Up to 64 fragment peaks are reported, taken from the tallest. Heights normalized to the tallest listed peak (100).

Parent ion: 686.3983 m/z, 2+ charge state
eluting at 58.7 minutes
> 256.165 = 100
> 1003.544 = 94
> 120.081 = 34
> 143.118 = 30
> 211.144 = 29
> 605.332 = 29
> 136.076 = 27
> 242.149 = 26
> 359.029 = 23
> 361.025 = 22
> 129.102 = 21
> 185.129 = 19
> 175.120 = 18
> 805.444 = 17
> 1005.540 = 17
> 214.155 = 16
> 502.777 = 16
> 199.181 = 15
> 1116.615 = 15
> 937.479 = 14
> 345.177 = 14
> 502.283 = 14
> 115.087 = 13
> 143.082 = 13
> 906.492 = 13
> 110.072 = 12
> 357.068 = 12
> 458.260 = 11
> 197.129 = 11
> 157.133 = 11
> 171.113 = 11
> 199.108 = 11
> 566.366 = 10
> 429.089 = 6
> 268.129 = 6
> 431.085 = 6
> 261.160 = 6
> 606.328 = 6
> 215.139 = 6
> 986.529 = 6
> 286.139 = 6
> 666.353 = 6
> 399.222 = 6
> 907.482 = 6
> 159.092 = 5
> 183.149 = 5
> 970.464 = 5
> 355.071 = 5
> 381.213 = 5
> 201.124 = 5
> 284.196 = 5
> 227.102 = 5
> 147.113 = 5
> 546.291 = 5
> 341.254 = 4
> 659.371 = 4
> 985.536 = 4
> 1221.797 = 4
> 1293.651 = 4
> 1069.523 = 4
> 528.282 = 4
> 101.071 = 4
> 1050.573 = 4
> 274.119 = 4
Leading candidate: AAILPTSIFLTN[Ammonia-loss]K (confidence 0.75); or another sequence or form (confidence 0.25)
Peaks accounted for: 115.087: a2 | 120.081: Imm-F | 129.102: y1-H2O | 143.082: b2 | 147.113: y1 | 157.133: AI-CO internal | 171.113: PT-CO internal | 183.149: LP-CO internal | 185.129: AI internal | 197.129: LT-H2O internal | 199.108: PT internal | 201.124: SI internal | 211.144: LP internal | 215.139: LT internal | 227.102: y2-NH3 | 256.165: b3 | 261.160: IF internal | 268.129: PTS-H2O internal | 286.139: PTS internal | 345.177: y3 | 399.222: LPTS internal | 458.260: y4 | 546.291: PTSIF internal | 605.332: y5 | 659.371: PTSIFL internal | 805.444: y7 | 906.492: y8 | 985.536: y9-H2O | 1003.544: y9

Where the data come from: The sample analysed here came from Homo sapiens. Sample details: strain: HEK293T; material: cells; treatment: paclitaxel (mitotic arrest); time: mitosis; medium: DMEM with 10% fetal bovine serum; extract: anti-FLAG immunoprecipitation, in-gel digest. Digestion was done with trypsin. For these measurements the instrument was Q Exactive HF and fragmentation was done by HCD.